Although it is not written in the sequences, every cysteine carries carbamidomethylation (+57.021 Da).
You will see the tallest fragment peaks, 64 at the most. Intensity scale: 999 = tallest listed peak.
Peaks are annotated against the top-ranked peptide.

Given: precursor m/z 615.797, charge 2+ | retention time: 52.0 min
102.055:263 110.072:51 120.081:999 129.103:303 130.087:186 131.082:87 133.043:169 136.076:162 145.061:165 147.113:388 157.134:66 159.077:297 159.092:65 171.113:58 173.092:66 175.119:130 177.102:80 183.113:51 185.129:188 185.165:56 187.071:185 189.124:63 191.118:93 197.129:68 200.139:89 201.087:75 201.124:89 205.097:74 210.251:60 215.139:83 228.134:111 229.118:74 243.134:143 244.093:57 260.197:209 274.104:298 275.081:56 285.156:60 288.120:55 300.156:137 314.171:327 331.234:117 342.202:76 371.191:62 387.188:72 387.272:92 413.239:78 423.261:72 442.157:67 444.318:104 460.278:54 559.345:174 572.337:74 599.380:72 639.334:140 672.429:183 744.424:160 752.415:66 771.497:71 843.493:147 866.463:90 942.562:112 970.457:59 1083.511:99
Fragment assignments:
102.055 → immonium E
120.081 → immonium F
129.103 → y1-H2O
130.087 → y1-NH3
133.043 → immonium C(cam)
136.076 → immonium Y
147.113 → y1
177.102 → a2
205.097 → b2
260.197 → y2
423.261 → y3
639.334 → y5
752.415 → y6
866.463 → y7
1083.511 → y9
Shortlist:
1. FGCNLSEYLK | almost certain, 99%
Molecular formula: C55H83N13O17S | Cleavages seen: 8 of 9 | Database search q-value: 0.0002 | Protein: SLIT-ROBO Rho GTPase-activating protein 1-like (LOC116297767, A0A6P8IB07) | Location: 474-483 | Specificity: one end was not made by the enzyme | Order not shown by the fragments: S6-E7

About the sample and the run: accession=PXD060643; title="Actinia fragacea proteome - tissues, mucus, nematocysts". The sample was sourced from Actinia fragacea. The sample: extract: SDT buffer protein extract, trypsin digest. Peptides were produced with trypsin as the protease. Run on Q Exactive HF, fragmented with HCD.